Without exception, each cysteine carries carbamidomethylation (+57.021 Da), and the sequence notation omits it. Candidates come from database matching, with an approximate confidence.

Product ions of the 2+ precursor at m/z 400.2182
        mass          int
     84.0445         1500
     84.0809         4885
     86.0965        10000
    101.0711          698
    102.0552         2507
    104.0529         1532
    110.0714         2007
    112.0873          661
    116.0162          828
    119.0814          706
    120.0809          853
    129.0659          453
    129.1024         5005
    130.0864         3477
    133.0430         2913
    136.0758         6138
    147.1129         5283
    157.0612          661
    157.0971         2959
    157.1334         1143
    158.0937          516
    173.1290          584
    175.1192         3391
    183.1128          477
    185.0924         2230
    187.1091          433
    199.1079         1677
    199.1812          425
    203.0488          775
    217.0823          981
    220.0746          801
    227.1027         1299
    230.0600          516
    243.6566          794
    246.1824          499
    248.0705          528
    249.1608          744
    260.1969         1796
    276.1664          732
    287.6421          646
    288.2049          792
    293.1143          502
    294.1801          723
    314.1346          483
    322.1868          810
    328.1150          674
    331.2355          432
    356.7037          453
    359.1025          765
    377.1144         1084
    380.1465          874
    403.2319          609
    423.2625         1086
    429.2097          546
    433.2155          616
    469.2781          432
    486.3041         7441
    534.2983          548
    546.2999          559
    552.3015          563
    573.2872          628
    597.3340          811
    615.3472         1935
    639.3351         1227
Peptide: SPEPLTR (99%)
Chemical formula: C34H58N10O12
Theoretical neutral mass: 798.4236 Da
Backbone bonds with an ion: 5 of 6
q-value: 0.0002
Protein match: TATA-binding protein interacting (TIP20) domain-containing protein (A0A8R2GDZ6)
Location: 998-1004
Species: Bombyx mori
Observed mass: 798.422 Da
Peak labels: 86.0965 = L/I immonium, 486.3041 = y4, 175.1192 = y1, 157.0971 = a2, 102.0552 = E immonium, 185.0924 = b2, 615.3472 = y5, 84.0445 = E-H2O immonium, 597.3340 = y5-H2O, 243.6566 = y4 2+, 276.1664 = y2, 112.0873 = R-NH3 immonium, 158.0937 = y1-NH3, 314.1346 = b3, 356.7037 = y6 2+, 469.2781 = y4-NH3

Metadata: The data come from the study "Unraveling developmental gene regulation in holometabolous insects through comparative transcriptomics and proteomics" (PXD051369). Source species: Bombyx mori. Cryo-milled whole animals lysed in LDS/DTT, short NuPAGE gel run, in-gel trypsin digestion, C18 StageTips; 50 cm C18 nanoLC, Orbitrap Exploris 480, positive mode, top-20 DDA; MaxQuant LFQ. Conditions of this sample: material: whole animal; time: egg, freshly laid (white); stage: egg. Digestion: trypsin. Spectra were acquired by HCD fragmentation; the instrument was Orbitrap Exploris 480.